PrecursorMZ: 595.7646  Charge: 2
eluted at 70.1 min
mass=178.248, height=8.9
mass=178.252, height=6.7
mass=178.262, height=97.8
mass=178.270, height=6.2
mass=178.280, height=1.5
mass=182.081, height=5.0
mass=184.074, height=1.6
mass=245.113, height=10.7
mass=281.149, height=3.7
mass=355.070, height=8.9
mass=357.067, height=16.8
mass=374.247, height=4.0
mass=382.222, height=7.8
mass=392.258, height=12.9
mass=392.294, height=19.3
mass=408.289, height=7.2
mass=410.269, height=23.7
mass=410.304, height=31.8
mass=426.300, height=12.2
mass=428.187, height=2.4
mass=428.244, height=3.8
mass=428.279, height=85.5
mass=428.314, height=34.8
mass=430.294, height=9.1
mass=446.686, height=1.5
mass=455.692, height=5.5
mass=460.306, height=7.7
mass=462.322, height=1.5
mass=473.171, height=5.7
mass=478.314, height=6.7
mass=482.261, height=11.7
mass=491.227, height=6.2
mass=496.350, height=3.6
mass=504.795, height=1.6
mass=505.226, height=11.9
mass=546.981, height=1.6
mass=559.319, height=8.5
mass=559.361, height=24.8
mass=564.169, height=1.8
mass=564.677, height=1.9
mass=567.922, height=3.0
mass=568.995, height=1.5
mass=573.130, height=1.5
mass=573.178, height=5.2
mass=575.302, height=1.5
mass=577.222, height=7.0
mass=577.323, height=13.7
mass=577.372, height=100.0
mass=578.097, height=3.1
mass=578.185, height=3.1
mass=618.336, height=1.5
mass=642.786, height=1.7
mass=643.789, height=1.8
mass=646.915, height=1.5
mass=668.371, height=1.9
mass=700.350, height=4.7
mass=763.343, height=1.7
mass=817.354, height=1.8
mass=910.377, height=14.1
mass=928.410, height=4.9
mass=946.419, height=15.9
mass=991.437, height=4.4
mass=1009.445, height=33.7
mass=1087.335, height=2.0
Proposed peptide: EPFNFQM[Oxidation]VY (confidence 90%)
Chemical formula: C56H75N11O16S | Precursor error: +2.7 ppm | Protein match: Origin recognition complex subunit 4 (ORC4, O43929) | Location: 342-350 | Taxon: Homo sapiens | Measured neutral mass: 1189.515 Da
Labelled peaks:
y1: 182.081
y2: 281.149
y3: 428.187
b6: 763.343
y6: 817.354
b7: 910.377
b8-18: 991.437
b8: 1009.445

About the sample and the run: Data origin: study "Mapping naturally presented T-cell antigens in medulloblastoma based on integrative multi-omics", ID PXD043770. Sample: Homo sapiens. Sample conditions: material: brain tumor tissue; clinical group: medulloblastoma; extract: HLA class I immunoprecipitation (W6/32). The experiment did not involve protease digestion of the sample. Which instrument and fragmentation? Orbitrap Fusion Lumos and CID.